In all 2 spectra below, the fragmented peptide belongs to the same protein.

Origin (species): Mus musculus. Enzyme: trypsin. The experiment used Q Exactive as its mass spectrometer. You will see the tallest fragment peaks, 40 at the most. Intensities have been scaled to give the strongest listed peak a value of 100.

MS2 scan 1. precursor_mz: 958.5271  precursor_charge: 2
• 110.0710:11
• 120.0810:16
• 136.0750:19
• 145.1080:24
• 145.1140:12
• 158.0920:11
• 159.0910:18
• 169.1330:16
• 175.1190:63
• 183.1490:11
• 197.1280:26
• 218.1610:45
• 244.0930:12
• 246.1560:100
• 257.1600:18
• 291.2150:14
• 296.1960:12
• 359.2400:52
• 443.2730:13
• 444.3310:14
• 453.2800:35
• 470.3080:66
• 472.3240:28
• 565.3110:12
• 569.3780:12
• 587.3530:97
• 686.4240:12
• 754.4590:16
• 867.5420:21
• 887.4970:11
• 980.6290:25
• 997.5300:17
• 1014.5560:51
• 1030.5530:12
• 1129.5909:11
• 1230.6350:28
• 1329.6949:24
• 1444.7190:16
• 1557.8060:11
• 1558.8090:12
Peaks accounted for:
* 175.1190 = y1 +R
* 470.3080 = y4 +PVV
* 569.3780 = y5 +V
* 1014.5560 = y8 +QMW
* 1129.5909 = y9 +D
* 1230.6350 = y10 +T
* 1329.6949 = y11 +V
* 1444.7190 = y12 +D
* 1557.8060 = y13 +L
* 246.1560 = b1 +[iTRAQ4plex]-T
* 359.2400 = b2 +I
* 472.3240 = b3 +L
* 587.3530 = b4 +D
* 686.4240 = b5 +V
* 1030.5530 = b8 +TDQ
* 158.0920 = y1-NH3
* 257.1600 = y2-NH3
* 453.2800 = y4-NH3
* 997.5300 = y8-NH3
* 218.1610 = a1
* 444.3310 = a3
* 169.1330 = internal-VP-CO
* 197.1280 = internal-VP
* 244.0930 = internal-DQ
* 296.1960 = internal-VPV
* 159.0910 = immonium W
* 145.1080 = intact tag
* 1558.8090 = y13 13C
Rank 1: [iTRAQ4plex]-TILDVTDQMWVPVVR, 0.99

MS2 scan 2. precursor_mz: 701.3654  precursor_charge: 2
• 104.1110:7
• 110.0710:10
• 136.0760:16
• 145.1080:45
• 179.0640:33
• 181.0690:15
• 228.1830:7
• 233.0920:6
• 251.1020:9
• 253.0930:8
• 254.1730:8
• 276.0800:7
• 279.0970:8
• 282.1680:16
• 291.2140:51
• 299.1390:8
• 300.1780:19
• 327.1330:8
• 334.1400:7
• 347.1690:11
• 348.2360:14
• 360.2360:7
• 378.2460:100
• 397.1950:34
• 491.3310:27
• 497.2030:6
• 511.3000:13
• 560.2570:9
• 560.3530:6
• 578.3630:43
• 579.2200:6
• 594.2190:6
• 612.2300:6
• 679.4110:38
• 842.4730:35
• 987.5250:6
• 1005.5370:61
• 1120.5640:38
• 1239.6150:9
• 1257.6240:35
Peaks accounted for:
* 291.2140 = y1 +K[iTRAQ4plex]
* 378.2460 = y2 +S
* 491.3310 = y3 +I
* 578.3630 = y4 +S
* 679.4110 = y5 +T
* 842.4730 = y6 +Y
* 1005.5370 = y7 +Y
* 1120.5640 = y8 +N[Deamidated]
* 282.1680 = b1 +[iTRAQ4plex]-H
* 397.1950 = b2 +N[Deamidated]
* 560.2570 = b3 +Y
* 360.2360 = y2-H2O
* 560.3530 = y4-H2O
* 987.5250 = y7-H2O
* 254.1730 = a1
* 251.1020 = internal-N[Deamidated]Y-CO
* 279.0970 = internal-N[Deamidated]Y
* 299.1390 = internal-YY-CO
* 327.1330 = internal-YY
* 110.0710 = immonium H
* 136.0760 = immonium Y
* 145.1080 = intact tag
Rank 1: [iTRAQ4plex]-HN[Deamidated]YYTSISK[iTRAQ4plex], 0.99

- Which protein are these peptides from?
  Phosphoglycerate mutase 2 (Pgam2, O70250).

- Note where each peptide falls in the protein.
  TILDVTDQMWVPVVR (69-83), HNYYTSISK (130-138).

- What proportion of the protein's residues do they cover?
  The peptides cover 24 of the 253 residues, i.e. 9%.